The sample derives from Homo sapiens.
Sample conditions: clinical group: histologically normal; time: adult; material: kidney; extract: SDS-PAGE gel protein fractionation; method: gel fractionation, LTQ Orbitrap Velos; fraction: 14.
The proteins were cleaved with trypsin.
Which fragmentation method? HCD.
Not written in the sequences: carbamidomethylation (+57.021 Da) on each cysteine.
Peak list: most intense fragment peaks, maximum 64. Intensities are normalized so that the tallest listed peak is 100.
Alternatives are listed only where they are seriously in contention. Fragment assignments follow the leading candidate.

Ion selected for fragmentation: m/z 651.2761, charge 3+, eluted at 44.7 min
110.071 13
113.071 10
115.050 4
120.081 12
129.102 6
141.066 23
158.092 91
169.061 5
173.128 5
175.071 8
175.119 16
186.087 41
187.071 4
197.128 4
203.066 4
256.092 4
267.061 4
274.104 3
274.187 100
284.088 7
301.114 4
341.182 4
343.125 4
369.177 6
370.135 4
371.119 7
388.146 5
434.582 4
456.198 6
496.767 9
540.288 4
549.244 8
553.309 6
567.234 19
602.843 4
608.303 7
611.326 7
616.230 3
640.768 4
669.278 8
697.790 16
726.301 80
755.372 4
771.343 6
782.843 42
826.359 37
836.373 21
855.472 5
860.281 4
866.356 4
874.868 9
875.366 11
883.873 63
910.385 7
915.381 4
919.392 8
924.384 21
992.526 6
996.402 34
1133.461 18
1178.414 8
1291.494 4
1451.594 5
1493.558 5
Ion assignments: y1 (175.12), y2 (274.19), y4 (549.24), y6 (836.37), y7 (996.40), y8 (1133.46), y8(2+) (567.23), y9(2+) (640.77), y10(2+) (669.28), y11(2+) (697.79), y12 (1451.59), y12(2+) (726.30), y13(2+) (782.84), y14(2+) (826.36), y15(2+) (883.87), y16(2+) (919.39), b2 (186.09), b3 (301.11), b4 (388.15), y15-18(2+) (874.87), y15-17(2+) (875.37), y16-18(2+) (910.39), b2-17 (169.06), b3-17 (284.09), b4-18 (370.14), b4-17 (371.12), a2 (158.09), int GG (115.05), int N(deam)S-28 (175.07), int AN(deam) (187.07), int N(deam)S (203.07), int AN(deam)S-18 (256.09), int AN(deam)S (274.10), immonium H (110.07), immonium F (120.08)
Suggested sequence: NAN(deam)SLGGGFHCWTCDVR
Probability: 99%
Alternatives: nothing close
Modifications: deamidation on N3
Monoisotopic mass: 1950.8101 Da
Intensity explained: 80%
Bonds covered: 14 of 16
Protein's organism: Homo sapiens
Observed mass: 1950.806 Da